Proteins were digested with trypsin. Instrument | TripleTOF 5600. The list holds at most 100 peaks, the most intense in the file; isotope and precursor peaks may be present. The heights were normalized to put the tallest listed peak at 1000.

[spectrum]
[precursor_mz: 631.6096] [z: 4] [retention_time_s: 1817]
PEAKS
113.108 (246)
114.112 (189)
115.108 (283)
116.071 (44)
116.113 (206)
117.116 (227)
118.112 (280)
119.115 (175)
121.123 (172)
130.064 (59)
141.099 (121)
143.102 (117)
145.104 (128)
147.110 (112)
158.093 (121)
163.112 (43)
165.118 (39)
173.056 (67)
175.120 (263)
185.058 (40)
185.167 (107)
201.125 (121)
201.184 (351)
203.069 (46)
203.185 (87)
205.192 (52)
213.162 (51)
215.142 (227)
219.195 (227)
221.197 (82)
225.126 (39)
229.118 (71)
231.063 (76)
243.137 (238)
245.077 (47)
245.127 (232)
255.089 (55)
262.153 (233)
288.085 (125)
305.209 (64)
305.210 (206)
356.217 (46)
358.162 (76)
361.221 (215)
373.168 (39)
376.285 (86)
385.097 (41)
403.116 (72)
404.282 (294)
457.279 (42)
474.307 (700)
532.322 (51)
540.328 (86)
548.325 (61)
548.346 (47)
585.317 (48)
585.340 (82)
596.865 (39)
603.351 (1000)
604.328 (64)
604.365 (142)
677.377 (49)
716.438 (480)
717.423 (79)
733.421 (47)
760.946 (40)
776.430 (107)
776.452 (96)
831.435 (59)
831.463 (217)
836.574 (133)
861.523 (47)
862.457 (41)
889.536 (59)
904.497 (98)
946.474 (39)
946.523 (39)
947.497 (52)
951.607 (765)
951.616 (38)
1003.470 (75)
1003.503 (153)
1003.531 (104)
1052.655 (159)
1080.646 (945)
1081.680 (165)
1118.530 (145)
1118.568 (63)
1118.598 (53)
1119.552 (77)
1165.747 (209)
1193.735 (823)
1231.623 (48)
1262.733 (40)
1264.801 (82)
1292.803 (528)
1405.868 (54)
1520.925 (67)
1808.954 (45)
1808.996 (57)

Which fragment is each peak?
113.108 -> reporter ion | 114.112 -> reporter ion | 115.108 -> reporter ion | 116.113 -> reporter ion | 117.116 -> reporter ion | 118.112 -> reporter ion | 119.115 -> reporter ion | 158.093 -> y1-NH3+ | 173.056 -> DG internal | 175.120 -> y1+ | 201.125 -> DI-CO internal | 229.118 -> DI internal | 231.063 -> N(deam)D internal | 245.077 -> DE internal | 245.127 -> y2-NH3+ | 262.153 -> y2+ | 288.085 -> DGN(deam) internal | 305.210 -> whole tag | 356.217 -> ELI internal | 358.162 -> DEL internal | 361.221 -> y3+ | 376.285 -> a1+ | 404.282 -> b1+ | 457.279 -> y4-NH3+ | 474.307 -> y4+ | 532.322 -> b4-NH3++ | 585.340 -> y5-H2O+ | 603.351 -> y5+ | 677.377 -> K(itraq8)DE internal | 716.438 -> y6+ | 760.946 -> b8++ | 831.463 -> y7+ | 836.574 -> b2+ | 904.497 -> b11++ | 946.474 -> y8+ | 951.607 -> b3+ | 1003.503 -> y9+ | 1052.655 -> a4+ | 1080.646 -> b4+ | 1118.530 -> y10+ | 1165.747 -> a5+ | 1193.735 -> b5+ | 1405.868 -> b7+ | 1520.925 -> b8+

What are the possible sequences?
(itraq8)-VK(itraq8)DELIVDGN(deam)DIELVSR - very likely

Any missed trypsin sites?
The number of missed sites is 1: after K2.

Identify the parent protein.
Large ribosomal subunit protein uL6 alpha-beta domain-containing protein (Ahy_A07g032993, A0A444YAE6), residues 142 to 158.